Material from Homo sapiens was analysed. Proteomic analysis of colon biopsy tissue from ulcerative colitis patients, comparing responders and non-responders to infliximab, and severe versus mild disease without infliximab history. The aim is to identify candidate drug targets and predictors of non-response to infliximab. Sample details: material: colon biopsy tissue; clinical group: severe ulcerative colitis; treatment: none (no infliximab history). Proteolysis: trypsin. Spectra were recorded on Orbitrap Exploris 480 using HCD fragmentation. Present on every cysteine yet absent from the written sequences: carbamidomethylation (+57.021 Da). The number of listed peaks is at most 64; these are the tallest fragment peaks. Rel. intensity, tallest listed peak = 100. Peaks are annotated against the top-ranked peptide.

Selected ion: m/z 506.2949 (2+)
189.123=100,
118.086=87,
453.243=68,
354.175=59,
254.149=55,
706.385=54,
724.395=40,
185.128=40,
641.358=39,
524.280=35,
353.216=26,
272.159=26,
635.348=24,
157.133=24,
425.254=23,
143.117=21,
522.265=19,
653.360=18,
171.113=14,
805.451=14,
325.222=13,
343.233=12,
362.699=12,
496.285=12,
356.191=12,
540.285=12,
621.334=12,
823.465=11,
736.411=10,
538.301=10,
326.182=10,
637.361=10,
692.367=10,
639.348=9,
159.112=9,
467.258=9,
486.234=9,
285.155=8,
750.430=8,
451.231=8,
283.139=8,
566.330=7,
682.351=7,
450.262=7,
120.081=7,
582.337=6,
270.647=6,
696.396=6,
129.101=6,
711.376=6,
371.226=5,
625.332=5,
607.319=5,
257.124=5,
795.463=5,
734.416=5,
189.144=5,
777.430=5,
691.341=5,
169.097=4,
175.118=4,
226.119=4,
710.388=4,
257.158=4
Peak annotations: y1 118.086 | y2 189.123 | y8 641.358 | b2 185.128 | b3 272.159 | b4 371.226 | b8 653.360 | b9 724.395 | b10 823.465 | y2-18 171.113 | b3-18 254.149 | b4-18 353.216 | b8-18 635.348 | b9-18 706.385 | b10-18 805.451 | a2 157.133 | a4 343.233 | int. PA 169.097 | int. PAG 226.119 | int. AGGA 257.124 | int. PAGG 283.139 | int. GGAV 285.155 | int. PAGGA 354.175 | int. PAGGAV 453.243
Ranked matches:
* LASVPAGGAVAV	confident
Mods: none
Elemental formula: C45H78N12O14
Calculated monoisotopic mass: 1010.5760 Da
Intensity explained: 67%
Organism: Homo sapiens
Specificity: one end was not made by the enzyme
Order not shown by the fragments: L1-A2, P5-G8